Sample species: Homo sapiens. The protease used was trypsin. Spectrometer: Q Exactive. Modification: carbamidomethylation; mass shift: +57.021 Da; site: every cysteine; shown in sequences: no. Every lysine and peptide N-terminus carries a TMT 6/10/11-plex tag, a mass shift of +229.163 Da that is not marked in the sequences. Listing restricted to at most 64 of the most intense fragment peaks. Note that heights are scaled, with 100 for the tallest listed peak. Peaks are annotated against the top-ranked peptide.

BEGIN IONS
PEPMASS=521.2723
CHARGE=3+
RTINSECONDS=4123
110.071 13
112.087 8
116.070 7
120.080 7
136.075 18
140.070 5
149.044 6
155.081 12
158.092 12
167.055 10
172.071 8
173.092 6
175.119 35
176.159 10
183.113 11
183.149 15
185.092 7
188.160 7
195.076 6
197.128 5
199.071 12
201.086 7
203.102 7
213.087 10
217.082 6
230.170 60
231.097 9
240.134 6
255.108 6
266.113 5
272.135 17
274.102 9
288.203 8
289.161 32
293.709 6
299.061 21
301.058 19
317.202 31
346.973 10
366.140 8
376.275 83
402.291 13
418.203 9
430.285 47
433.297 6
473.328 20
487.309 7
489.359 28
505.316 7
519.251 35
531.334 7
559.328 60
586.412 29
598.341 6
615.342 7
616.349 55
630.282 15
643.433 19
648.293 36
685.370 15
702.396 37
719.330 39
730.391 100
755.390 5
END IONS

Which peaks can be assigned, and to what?
175.12 is y1, 289.16 is y2, 418.20 is y3, 519.25 is y4, 648.29 is y5, 719.33 is y6, 317.20 is b1, 430.29 is b2, 559.33 is b3, 616.35 is b4, 730.39 is b5, 158.09 is y1-NH3, 272.14 is y2-NH3, 630.28 is y5-H2O, 598.34 is b4-H2O, 402.29 is a2, 531.33 is a3, 702.40 is a5, 172.07 is int GN, 173.09 is int AE-CO, 201.09 is int AE, 203.10 is int ET-CO, 213.09 is int ET-H2O, 231.10 is int ET, 112.09 is R-NH3 immonium, 230.17 is whole tag

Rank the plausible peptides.
SLEGNLAETENR
ID confidence: 99%
Close rivals: none

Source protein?
Keratin, type I cytoskeletal 17 (KRT17, Q04695), residues 323 to 334.

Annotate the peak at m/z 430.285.
m/z 430.285 is b2: the first 2 residues (SL), charge 1+.

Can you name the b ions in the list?
b1, b2, b3, b4 and b5.

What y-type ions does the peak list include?
y1, y2, y3, y4, y5 and y6.